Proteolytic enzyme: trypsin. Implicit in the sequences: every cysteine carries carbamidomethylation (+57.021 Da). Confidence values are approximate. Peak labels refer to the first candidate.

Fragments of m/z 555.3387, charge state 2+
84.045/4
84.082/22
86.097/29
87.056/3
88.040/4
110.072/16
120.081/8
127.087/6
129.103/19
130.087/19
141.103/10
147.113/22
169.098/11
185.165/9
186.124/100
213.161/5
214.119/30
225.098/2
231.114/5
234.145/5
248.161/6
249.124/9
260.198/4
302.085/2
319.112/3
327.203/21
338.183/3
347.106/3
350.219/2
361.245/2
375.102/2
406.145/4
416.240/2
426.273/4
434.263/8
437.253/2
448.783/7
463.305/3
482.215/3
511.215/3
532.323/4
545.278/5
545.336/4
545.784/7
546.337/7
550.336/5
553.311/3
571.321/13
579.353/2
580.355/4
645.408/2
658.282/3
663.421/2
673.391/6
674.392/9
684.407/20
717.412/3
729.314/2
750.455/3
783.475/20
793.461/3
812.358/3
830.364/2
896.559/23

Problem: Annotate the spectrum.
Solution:
y1 147.113
y2 234.145
y4 434.263
y5 571.321
y6 684.407
y7 783.475
y8 896.559
y8++ 448.783
b2 214.119
b3 327.203
b4 426.273
y1-H2O 129.103
y1-NH3 130.087
y5-H2O 553.311
a1 87.056
a2 186.124
precursor-H2O++ 546.337
int(VL-CO) 185.165
int(VL) 213.161
int(HS) 225.098
int(IHS) 338.183
int(VIH) 350.219
int(VIHS) 437.253
int(LVIH) 463.305
imm. K-NH3 84.082
imm. L/I 86.097
imm. H 110.072

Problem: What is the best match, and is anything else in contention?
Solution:
* NVLVIHSLSK 99%

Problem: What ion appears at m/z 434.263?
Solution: Identity of m/z 434.263: y4 - the last 4 residues (SLSK), charge 1+.

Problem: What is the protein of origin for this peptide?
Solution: Aminotransferase class I/classII large domain-containing protein (BB406_04045, A0AAE5NYL4, Helicobacter pylori), residues 221 to 230 (other genes whose proteins hold it: 32).

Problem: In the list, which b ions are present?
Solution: b2, b3 and b4.